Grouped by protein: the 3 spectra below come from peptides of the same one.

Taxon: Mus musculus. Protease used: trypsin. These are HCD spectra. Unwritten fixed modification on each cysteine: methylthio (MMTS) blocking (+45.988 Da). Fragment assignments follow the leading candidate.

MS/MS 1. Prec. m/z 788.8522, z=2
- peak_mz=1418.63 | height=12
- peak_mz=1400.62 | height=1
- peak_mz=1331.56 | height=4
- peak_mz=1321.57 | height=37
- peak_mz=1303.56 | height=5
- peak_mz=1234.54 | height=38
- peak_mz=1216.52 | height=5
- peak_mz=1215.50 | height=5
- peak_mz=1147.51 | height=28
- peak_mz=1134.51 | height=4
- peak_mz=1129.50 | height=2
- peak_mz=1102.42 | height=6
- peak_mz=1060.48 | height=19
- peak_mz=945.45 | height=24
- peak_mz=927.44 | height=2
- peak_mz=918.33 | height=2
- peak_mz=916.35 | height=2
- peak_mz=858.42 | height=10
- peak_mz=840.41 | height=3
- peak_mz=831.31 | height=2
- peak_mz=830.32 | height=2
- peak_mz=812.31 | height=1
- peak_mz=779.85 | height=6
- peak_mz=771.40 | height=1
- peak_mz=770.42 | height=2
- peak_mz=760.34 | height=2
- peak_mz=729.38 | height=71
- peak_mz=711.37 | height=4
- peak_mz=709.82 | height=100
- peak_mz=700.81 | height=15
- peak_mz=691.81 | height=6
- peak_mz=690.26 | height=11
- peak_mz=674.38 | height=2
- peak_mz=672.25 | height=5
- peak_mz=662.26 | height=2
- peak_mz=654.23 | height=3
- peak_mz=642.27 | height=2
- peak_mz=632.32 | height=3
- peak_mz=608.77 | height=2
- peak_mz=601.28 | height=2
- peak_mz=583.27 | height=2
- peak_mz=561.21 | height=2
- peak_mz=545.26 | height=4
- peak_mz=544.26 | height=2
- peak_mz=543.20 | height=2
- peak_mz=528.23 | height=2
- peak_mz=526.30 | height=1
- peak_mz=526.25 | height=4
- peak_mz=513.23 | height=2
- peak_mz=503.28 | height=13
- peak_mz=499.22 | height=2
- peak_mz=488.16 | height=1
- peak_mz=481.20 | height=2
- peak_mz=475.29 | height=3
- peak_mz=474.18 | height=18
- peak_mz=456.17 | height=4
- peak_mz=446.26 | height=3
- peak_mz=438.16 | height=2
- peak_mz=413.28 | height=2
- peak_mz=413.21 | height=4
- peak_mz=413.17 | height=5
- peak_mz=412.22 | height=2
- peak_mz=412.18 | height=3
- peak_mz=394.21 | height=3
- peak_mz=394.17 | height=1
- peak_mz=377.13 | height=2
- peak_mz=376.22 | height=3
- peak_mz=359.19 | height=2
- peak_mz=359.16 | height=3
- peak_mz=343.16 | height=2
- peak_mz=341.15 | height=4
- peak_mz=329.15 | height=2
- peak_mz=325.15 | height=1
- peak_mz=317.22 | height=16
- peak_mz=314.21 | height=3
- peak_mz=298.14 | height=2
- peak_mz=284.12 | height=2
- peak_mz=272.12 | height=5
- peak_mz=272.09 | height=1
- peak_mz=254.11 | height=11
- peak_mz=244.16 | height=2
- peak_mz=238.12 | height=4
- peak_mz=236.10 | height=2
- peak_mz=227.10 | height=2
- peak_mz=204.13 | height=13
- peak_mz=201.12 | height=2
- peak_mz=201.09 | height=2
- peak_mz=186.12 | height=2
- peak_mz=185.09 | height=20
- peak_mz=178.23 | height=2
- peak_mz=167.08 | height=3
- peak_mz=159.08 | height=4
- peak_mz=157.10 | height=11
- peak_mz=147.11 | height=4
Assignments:
ion	m/z
y1	147.11
int(PS-CO)	157.10
b2	159.08
int(PS-H2O)	167.08
int(PS)	185.09
y2-H2O	186.12
y2	204.13
int(EP)	227.10
b3-H2O	238.12
int(PSS-H2O)	254.11
int(PSS)	272.12
int(PEG)	284.12
y3	317.22
b4-H2O	325.15
b4	343.16
int(PSSS)	359.16
int(SSSD)	377.13
b5-H2O	412.18
int(EPEG)	413.17
y4	446.26
int(PSSSD)	474.18
b6-H2O	499.22
y5	503.28
int(PEGEL)	526.25
int(PSSSDS)	561.21
int(PEGELG)	583.27
y12-H2O²⁺	608.77
y6	632.32
y14-H2O²⁺	700.81
y14²⁺	709.82
y7-H2O	711.37
y7	729.38
y15²⁺	760.34
precursor-H2O²⁺	779.85
b9-H2O	830.32
y8-H2O	840.41
y8	858.42
y9-H2O	927.44
y9	945.45
y10	1060.48
y11-H2O	1129.50
y11	1147.51
y12-H2O	1216.52
y12	1234.54
y13-H2O	1303.56
y13	1321.57
y14-H2O	1400.62
y14	1418.63
Proposed sequence: GTPSSSDSEPEGELGK (confidence 0.99)

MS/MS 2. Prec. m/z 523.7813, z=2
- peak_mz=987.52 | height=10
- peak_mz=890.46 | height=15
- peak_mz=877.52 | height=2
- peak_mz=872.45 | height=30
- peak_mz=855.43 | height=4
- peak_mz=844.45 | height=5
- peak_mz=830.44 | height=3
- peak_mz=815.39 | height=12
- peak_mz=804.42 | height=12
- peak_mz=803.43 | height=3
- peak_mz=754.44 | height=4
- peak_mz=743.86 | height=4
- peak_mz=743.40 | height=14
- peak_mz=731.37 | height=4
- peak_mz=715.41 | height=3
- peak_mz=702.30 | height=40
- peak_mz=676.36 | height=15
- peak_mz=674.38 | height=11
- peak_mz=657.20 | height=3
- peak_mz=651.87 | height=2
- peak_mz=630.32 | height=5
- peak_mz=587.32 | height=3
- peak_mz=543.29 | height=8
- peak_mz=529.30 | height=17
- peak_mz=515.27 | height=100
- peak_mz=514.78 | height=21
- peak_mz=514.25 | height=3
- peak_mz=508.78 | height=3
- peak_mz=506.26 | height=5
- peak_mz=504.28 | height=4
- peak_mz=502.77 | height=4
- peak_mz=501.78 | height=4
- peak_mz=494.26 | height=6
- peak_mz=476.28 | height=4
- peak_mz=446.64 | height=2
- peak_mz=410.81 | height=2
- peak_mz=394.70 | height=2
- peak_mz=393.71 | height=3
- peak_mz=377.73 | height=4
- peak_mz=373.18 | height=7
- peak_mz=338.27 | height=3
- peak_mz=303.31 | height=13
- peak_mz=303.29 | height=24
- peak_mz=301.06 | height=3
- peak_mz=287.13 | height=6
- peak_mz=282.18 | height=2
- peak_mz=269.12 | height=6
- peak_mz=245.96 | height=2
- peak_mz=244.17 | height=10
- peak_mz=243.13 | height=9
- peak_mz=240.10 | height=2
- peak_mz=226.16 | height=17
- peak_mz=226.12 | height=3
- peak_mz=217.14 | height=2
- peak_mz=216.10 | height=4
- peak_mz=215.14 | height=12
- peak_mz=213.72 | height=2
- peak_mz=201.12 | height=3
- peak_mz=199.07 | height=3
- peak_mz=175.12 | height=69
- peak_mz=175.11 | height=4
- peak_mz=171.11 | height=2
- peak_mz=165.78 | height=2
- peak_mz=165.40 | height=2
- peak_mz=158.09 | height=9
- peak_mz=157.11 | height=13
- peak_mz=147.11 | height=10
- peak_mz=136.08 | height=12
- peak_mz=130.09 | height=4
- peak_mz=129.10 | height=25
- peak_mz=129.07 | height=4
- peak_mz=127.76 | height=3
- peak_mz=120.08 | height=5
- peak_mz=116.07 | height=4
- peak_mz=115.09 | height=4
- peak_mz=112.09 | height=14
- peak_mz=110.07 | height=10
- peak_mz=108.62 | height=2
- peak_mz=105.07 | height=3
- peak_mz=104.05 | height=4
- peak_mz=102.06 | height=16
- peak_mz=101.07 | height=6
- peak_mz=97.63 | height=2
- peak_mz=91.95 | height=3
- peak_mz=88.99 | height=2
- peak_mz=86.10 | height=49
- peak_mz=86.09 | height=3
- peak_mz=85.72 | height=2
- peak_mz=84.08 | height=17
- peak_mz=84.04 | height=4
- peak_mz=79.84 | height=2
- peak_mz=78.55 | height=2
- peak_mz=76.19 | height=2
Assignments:
ion	m/z
Imm-E-H2O	84.04
Imm-L/I	86.10
Imm-E	102.06
Imm-R-NH3	112.09
y1-H2O	157.11
y1-NH3	158.09
int(GL)	171.11
y1	175.12
int(LS)	201.12
int(LE-CO)	215.14
int(LE)	243.13
y2-NH3	287.13
b3	373.18
y7-NH3²⁺	393.71
y4	504.28
precursor-H2O²⁺	514.78
precursor-NH3²⁺	515.27
b5	543.29
b6	630.32
y6	674.38
a7	715.41
b7	743.40
y7	803.43
a8	844.45
b8-NH3	855.43
b8	872.45
y8	890.46
Proposed sequence: RSEGLSLER (confidence 0.99)

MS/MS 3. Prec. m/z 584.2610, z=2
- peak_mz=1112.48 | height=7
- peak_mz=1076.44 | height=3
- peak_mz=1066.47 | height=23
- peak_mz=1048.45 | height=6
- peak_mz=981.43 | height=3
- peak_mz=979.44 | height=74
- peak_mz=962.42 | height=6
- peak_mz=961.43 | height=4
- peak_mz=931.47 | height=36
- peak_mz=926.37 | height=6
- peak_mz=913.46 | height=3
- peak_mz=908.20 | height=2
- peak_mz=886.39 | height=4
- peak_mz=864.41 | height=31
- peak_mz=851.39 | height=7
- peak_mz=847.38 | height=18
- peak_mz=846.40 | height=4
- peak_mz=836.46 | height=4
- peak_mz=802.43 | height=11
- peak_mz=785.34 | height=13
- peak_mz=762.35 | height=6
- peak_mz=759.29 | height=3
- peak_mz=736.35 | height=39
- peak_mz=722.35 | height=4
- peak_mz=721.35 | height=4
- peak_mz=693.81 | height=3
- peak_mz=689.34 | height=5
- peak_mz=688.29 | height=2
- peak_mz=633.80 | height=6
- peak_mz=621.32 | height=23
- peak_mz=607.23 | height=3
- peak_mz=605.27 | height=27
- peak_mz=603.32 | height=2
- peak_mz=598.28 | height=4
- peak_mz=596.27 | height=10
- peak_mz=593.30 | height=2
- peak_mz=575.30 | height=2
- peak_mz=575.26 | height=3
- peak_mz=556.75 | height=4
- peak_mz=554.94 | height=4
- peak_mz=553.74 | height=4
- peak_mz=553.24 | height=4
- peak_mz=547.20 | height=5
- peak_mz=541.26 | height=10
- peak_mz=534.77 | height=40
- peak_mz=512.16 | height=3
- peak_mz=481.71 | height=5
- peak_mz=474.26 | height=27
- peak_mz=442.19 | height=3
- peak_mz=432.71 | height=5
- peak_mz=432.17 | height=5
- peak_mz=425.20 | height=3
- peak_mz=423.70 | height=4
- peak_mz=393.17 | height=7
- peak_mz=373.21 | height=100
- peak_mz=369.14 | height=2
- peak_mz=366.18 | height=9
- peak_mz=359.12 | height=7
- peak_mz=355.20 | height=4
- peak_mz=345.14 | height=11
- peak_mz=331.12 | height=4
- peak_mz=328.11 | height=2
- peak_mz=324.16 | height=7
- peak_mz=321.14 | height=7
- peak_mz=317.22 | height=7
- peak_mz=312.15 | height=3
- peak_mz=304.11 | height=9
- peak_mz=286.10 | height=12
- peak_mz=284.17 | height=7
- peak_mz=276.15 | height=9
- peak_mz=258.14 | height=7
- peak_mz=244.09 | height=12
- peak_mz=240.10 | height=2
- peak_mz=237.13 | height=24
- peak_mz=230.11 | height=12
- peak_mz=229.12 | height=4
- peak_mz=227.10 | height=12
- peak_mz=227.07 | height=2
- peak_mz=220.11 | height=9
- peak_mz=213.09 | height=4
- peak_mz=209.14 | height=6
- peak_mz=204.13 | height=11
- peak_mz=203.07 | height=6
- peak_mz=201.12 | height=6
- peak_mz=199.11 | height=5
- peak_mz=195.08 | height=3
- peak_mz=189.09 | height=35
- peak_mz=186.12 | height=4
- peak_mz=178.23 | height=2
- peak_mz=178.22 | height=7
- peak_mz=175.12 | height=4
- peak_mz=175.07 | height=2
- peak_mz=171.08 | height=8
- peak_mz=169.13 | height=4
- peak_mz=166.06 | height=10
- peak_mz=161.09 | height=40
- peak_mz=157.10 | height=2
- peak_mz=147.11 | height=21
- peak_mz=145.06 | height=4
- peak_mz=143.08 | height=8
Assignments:
ion	m/z
y1	147.11
a2	161.09
b2-H2O	171.08
int(SD-CO)	175.07
b2	189.09
int(TP)	199.11
int(SD)	203.07
int(PE)	227.10
int(DQ)	244.09
y2-H2O	258.14
y2	276.15
b3-H2O	286.10
b3	304.11
int(SDQ)	331.12
y3-H2O	355.20
int(DQD)	359.12
y3	373.21
y7-H2O²⁺	423.70
b4	432.17
y7²⁺	432.71
y4	474.26
y8-NH3²⁺	481.71
b5	547.20
precursor-H2O²⁺	575.26
y5-H2O	603.32
y5	621.32
y6	736.35
y7-H2O	846.40
y7-NH3	847.38
y7	864.41
y8-H2O	961.43
y8-NH3	962.42
y8	979.44
y9-H2O	1048.45
y9	1066.47
Proposed sequence: TSDQDFTPEK (confidence 0.99)

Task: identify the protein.
Hepatoma-derived growth factor-related protein 2 (Hdgfl2, Q3UMU9).

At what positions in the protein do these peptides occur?
TSDQDFTPEK (198-207), GTPSSSDSEPEGELGK (388-403), RSEGLSLER (449-457).

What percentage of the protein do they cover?
5% coverage, from 35 of 669 residues.